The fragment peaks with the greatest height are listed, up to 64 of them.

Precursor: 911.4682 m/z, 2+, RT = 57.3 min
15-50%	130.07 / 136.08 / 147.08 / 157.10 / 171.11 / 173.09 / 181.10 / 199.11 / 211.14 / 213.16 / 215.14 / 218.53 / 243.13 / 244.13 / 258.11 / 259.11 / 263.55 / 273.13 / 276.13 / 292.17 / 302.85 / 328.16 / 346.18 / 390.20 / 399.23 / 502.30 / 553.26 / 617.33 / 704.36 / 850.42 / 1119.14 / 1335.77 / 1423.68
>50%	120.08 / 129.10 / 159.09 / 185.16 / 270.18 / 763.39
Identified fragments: 147.08 -> y1+ +Q, 390.20 -> y3+ +KD, 553.26 -> y4+ +Y, 763.39 -> y6+ +PL, 850.42 -> y7+ +S, 157.10 -> b2+ +GV, 270.18 -> b3+ +I, 399.23 -> b4+ +E, 129.10 -> a2+, 328.16 -> int PTF-H2O, 346.18 -> int PTF, 502.30 -> int PLYK, 617.33 -> int PLYKD, 120.08 -> imm. F, 136.08 -> imm. Y
Call: GVIEPTFVESPLYKDQ
Confidence: almost certain, 99%
Share of listed intensity explained: 43%
Cleavages seen: 8 of 15
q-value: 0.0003
Cleavage: one end was not made by the enzyme
Order taken from the database: G1-V2, P5-E9, P11-L12, K14-D15

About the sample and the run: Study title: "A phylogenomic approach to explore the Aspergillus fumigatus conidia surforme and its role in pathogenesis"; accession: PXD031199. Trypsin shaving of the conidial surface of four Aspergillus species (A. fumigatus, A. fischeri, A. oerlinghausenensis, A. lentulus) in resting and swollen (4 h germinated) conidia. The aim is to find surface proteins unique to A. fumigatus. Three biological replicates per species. Conditions of this sample: material: conidial surface peptides (trypsin shaving); medium: potato dextrose agar. Enzyme: trypsin. MS/MS acquired on Q Exactive HF.